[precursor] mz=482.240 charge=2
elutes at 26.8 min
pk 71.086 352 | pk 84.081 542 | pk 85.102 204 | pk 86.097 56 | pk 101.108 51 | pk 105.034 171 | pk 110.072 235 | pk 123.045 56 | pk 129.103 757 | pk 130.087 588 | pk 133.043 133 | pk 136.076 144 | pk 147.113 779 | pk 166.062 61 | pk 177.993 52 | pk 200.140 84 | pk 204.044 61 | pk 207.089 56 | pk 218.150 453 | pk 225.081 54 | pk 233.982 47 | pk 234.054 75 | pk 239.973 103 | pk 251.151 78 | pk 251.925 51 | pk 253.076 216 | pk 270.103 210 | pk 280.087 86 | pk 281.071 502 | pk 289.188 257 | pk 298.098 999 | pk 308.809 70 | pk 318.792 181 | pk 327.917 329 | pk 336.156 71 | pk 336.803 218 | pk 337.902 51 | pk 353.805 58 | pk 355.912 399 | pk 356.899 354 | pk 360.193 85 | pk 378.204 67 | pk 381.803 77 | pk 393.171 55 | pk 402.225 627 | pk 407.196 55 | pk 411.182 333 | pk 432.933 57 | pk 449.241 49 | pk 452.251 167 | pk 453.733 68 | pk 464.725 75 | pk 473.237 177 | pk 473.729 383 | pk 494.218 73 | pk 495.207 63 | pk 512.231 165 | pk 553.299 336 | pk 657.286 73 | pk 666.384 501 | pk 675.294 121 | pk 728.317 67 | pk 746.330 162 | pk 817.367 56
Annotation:
  147.113 y1
  218.150 y2
  289.188 y3
  452.251 y4
  553.299 y5
  666.384 y6
  402.225 y7++
  298.098 b2
  411.182 b3
  512.231 b4
  675.294 b5
  746.330 b6
  817.367 b7
  129.103 y1-H2O
  130.087 y1-NH3
  200.140 y2-H2O
  280.087 b2-H2O
  393.171 b3-H2O
  494.218 b4-H2O
  657.286 b5-H2O
  728.317 b6-H2O
  133.043 a1
  270.103 a2
  473.237 p-H2O++
  473.729 p-NH3++
  251.151 internal HL
  336.156 internal TYA
  360.193 internal LTY-H2O
  378.204 internal LTY
  407.196 internal TYAA
  449.241 internal LTYA
  84.081 imm K-NH3
  86.097 imm L/I
  101.108 imm K
  110.072 imm H
  136.076 imm Y
Putative peptide: C(cam)HLTYAAK
Estimated confidence: very strong, 99%
Mods: carbamidomethylation on C1
Chemical formula: C42H66N12O12S
Order not shown by the fragments: none

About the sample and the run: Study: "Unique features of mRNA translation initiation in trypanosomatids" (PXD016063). The study covers Leishmania tarentolae and Trypanosoma cruzi strain CL Brener. For digestion, trypsin was used. The measurements were made on Q Exactive.